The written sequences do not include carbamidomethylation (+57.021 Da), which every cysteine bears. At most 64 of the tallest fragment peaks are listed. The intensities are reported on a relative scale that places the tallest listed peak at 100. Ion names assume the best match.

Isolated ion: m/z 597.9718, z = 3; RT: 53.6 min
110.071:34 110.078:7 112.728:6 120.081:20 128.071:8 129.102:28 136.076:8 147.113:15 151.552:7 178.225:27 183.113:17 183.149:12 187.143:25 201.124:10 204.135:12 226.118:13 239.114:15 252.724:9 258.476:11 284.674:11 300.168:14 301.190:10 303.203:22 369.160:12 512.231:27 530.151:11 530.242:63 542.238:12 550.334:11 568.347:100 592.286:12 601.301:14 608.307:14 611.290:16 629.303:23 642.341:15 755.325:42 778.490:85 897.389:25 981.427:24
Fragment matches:
y6	568.347
y8	778.490
b7	755.325
y1-18	129.102
y3	303.203
y1	147.113
internal-PAG	226.118
parent-17(3+)	592.286
internal-PQGMQ	542.238
y6(2+)	284.674
a2	201.124
Best match: EVEDPQGMQPLPPAGVK
Chance of being right: 0.90
Other candidates: none in contention
Elemental formula: C78H126N20O26S; Precursor mass error: +3.5 ppm; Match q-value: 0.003; Protein's organism: Mus musculus; Precursor neutral mass: 1790.894 Da

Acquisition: Sample origin: Mus musculus. Sample conditions: strain: MIN6; material: small extracellular vesicles from beta cells. Digestion protease: trypsin. The instrument was Orbitrap Fusion Lumos, and the fragmentation method was HCD.